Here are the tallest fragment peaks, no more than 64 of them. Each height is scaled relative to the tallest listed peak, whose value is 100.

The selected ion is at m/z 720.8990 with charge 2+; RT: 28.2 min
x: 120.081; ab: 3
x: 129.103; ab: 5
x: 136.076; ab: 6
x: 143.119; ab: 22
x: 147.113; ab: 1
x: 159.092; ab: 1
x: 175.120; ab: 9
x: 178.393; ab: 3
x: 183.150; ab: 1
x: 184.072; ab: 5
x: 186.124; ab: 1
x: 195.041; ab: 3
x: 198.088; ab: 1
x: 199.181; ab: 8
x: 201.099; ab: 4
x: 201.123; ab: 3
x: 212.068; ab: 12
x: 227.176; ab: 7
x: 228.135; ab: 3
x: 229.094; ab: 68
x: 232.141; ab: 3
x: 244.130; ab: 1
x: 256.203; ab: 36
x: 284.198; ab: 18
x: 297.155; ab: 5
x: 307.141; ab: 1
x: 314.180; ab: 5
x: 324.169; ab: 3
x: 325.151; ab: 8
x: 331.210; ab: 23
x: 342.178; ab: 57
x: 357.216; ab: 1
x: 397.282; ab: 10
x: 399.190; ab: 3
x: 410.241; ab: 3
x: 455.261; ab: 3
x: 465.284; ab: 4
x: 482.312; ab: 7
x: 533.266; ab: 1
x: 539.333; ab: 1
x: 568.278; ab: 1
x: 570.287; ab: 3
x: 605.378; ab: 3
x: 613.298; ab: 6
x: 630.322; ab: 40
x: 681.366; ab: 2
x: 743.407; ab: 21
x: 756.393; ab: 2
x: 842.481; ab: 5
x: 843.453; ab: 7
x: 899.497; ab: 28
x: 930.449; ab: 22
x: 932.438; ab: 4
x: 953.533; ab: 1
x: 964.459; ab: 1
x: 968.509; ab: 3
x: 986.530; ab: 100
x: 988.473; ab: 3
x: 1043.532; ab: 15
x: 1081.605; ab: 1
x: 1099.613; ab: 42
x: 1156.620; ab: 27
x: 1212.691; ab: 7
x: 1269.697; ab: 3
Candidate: NNLISGVIPSDVGR (99%)
Theoretical neutral mass: 1439.7732 Da
Precursor mass error: +7.1 ppm
Bond coverage: 11 of 13
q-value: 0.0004
Observed mass: 1439.783 Da
Order not fixed by the main ion series: S10-D11
Marked peaks:
175.120,y1 +R
232.141,y2 +G
331.210,y3 +V
533.266,y5 +SD
630.322,y6 +P
743.407,y7 +I
842.481,y8 +V
899.497,y9 +G
986.530,y10 +S
1099.613,y11 +I
1212.691,y12 +L
229.094,b2 +NN
342.178,b3 +L
455.261,b4 +I
613.298,y6-NH3
1081.605,y11-H2O
212.068,b2-NH3
324.169,b3-H2O
325.151,b3-NH3
201.099,a2
314.180,a3
199.181,LI-CO internal
201.123,IS internal
227.176,LI internal
228.135,NL internal
244.130,SGV internal
357.216,ISGV internal
399.190,PSDV internal

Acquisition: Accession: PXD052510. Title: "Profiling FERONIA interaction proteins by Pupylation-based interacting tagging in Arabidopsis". Sample source (organism): Arabidopsis thaliana. Proteolysis was carried out with trypsin. Instrument = Orbitrap Fusion Lumos; fragmentation = HCD.